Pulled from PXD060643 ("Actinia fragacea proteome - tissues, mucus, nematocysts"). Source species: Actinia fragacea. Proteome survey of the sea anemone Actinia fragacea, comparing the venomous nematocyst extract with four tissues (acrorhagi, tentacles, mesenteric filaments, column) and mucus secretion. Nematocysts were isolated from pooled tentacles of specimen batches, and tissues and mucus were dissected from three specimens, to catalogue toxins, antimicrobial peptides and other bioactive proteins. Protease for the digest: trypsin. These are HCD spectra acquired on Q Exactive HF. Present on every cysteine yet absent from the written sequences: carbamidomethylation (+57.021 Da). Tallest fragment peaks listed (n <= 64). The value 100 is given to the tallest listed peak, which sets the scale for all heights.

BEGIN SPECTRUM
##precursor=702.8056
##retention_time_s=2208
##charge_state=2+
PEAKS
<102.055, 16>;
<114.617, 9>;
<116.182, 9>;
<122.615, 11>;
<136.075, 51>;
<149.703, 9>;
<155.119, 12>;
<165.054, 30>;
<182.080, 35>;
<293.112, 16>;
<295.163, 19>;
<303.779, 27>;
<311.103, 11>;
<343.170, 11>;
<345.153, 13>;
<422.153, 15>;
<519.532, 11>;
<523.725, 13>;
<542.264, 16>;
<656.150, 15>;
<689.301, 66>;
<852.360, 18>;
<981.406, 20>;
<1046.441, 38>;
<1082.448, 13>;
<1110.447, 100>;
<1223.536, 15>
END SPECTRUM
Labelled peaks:
102.06 E immonium
136.08 Y immonium
182.08 y1
293.11 internal YE
295.16 y2
311.10 internal M[Oxidation]Y
343.17 b3
345.15 b6^2
422.15 internal YEE
542.26 b5
689.30 b6
852.36 b7
981.41 b8
1046.44 b9-CH4SO
1082.45 a9
1110.45 b9
1223.54 b10
Top candidate: RADQAM[Oxidation]YEELY 0.99
Modifications: oxidation on M6; Error: -4.3 ppm; From protein: DELTA-actitoxin-Afr1c (A0A515MEN7); Residues: 127-137; Observed mass: 1403.597 Da; Specificity: one end was not made by the enzyme; Stretches of unproven order: R1-D3, Q4-A5